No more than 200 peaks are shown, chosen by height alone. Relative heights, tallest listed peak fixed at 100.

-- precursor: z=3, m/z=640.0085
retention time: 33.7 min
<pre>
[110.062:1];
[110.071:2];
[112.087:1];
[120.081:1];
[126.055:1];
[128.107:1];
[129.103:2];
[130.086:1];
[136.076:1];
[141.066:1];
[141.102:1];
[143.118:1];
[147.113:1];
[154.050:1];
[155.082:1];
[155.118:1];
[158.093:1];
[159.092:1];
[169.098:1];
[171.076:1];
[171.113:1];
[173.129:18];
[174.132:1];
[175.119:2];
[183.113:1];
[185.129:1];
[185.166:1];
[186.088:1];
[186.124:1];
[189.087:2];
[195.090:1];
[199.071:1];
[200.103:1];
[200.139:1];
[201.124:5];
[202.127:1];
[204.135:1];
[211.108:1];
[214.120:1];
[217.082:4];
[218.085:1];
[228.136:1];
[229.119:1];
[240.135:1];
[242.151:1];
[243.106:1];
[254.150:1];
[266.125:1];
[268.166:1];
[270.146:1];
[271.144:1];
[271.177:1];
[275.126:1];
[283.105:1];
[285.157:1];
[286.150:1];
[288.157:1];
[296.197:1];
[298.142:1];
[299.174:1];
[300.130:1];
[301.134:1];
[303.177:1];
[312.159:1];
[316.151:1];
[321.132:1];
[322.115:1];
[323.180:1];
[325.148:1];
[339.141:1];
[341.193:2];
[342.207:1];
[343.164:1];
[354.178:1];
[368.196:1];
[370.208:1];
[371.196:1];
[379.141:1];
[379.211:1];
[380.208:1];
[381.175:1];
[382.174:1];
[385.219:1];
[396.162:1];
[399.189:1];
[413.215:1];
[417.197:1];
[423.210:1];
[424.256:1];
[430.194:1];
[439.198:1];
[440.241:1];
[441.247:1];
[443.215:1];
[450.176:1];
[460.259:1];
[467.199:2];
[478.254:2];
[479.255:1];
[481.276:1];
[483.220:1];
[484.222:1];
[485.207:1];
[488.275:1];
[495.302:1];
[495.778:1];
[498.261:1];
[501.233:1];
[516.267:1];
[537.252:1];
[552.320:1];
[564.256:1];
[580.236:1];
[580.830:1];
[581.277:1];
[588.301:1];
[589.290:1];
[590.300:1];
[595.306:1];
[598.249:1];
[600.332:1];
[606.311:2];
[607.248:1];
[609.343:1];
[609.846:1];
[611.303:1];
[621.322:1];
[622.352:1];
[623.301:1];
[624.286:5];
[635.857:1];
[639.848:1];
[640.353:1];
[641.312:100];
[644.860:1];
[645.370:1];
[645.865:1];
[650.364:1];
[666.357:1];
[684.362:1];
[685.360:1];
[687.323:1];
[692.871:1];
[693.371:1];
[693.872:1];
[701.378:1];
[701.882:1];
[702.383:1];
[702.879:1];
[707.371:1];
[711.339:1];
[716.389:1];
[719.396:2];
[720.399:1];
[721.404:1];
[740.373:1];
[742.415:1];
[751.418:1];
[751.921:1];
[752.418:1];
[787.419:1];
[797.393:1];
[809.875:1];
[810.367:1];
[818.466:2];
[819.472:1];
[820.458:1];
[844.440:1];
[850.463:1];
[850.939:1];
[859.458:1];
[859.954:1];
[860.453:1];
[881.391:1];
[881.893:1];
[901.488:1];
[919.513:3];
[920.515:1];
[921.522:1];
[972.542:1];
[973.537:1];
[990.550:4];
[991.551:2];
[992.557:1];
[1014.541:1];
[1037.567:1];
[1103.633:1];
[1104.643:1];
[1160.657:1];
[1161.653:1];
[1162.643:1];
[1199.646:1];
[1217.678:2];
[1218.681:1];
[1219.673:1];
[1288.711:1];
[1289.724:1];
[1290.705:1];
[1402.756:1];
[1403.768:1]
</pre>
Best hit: SLSEVNAGGIATVIQHHGK
Posterior probability: 99%
Modifications: none | Matched intensity: 40% | Cleavages seen: 17 of 18 | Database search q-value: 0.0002 | Residues whose order the peaks leave open: S1-L2
Peak assignments: y1 147.113; y2 204.135; y3 341.193; y4 478.254; y5 606.311; y6 719.396; y7 818.466; y8 919.513; y8²⁺ 460.259; y9 990.550; y9²⁺ 495.778; y10 1103.633; y10²⁺ 552.320; y11 1160.657; y11²⁺ 580.830; y12 1217.678; y12²⁺ 609.343; y13 1288.711; y13²⁺ 644.860; y14 1402.756; y14²⁺ 701.882; y15²⁺ 751.418; y17²⁺ 859.458; b2 201.124; b3 288.157; b4 417.197; b5 516.267; y1-H2O 129.103; y1-NH3 130.086; y2-H2O 186.124; y3-H2O 323.180; y5-NH3 589.290; y9-H2O 972.542; y12-H2O²⁺ 600.332; y13-H2O²⁺ 635.857; y14-H2O²⁺ 692.871; y14-NH3²⁺ 693.371; y15-H2O²⁺ 742.415; y17-NH3²⁺ 850.939; b2-H2O 183.113; b3-H2O 270.146; b4-H2O 399.189; b5-H2O 498.261; a2 173.129; a5 488.275; internal GI-CO 143.118; internal NA-CO 158.093; internal GI 171.113; internal IA 185.129; internal NA 186.088; internal SE-CO 189.087; internal HG 195.090; internal SE-H2O 199.071; internal EV-H2O 211.108; internal VN 214.120; internal SE 217.082; internal GGI 228.136; internal EV 229.119; internal IQ 242.151; internal QH 266.125; internal HH 275.126; internal VNA 285.157; internal SEV-H2O 298.142; internal AGGI 299.174; internal NAGG 300.130; internal SEV 316.151; internal EVN-H2O 325.148; internal EVN 343.164; internal IQH 379.211; internal SEVN 430.194; Imm-H 110.071; a2+i 174.132; b2+i 202.127; internal SE+i 218.085; internal NAGG+i 301.134; y4+i 479.255; y12²⁺+i 609.846; y14-NH3²⁺+i 693.872; y14²⁺+i 702.383; y14²⁺+2i 702.879; y6+i 720.399; y6+2i 721.404; y15²⁺+i 751.921; y15²⁺+2i 752.418; y7+i 819.472; y17²⁺+i 859.954; y17²⁺+2i 860.453; y8+i 920.515; y8+2i 921.522; y9-H2O+i 973.537; y9+i 991.551; y9+2i 992.557; y10+i 1104.643; y11+i 1161.653; y12+i 1218.681; y12+2i 1219.673; y13+i 1289.724; y14+i 1403.768

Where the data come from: The protease used was trypsin. Ions fragmented via HCD.